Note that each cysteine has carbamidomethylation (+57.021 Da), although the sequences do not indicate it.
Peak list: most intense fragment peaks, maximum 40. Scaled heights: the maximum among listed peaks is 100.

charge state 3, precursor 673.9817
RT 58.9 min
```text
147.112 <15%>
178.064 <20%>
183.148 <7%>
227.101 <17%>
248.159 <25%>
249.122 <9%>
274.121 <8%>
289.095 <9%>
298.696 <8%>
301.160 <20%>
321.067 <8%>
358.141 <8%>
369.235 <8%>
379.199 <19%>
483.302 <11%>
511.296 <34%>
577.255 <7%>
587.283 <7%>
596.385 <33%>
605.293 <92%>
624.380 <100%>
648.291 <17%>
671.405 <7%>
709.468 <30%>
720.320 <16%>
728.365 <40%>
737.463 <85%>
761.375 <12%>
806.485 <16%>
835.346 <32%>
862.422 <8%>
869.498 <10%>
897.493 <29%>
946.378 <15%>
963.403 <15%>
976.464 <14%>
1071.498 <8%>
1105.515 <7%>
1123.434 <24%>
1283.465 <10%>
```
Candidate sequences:
- SGRPIILCCQDDPEMTK	very strong
Modifications: only the fixed ones
Molecular formula: C82H138N24O29S3
Share of listed intensity explained: 79%
Bond coverage: 12 of 16
Protein: glutamine--fructose-6-phosphate transaminase (isomerizing) (GFPT2, A0A671WGV0)
Position in protein: 628-644
Neutral mass: 2018.923 Da
Residues the ladder does not order: S1-R3, P4-I5, P13-E14
Fragment annotation:
| m/z | ion |
|---|---|
| 147.112 | y1 |
| 227.101 | int PE |
| 248.159 | y2 |
| 274.121 | int LC |
| 289.095 | int CQ |
| 301.160 | b3 |
| 321.067 | int CC |
| 358.141 | int PEM |
| 369.235 | b7++ |
| 379.199 | y3 |
| 483.302 | a5 |
| 511.296 | b5 |
| 587.283 | y5-H2O |
| 596.385 | a6 |
| 605.293 | y5 |
| 624.380 | b6 |
| 709.468 | a7 |
| 720.320 | y6 |
| 737.463 | b7 |
| 835.346 | y7 |
| 869.498 | a8 |
| 897.493 | b8 |
| 946.378 | y8-NH3 |
| 963.403 | y8 |
| 1123.434 | y9 |
| 1283.465 | y10 |
Apparently also in the isolation window: GALENTLADTEGR/2 at m/z 673.83, with y5 577.255, y6 648.291, y7 761.375, y8 862.422, y9 976.464

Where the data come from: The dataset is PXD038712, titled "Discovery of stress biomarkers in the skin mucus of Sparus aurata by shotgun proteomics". The sample was obtained from Sparus aurata. Sample details: material: skin mucus; treatment: hypoxia. Digestion: trypsin. The data come from Q Exactive.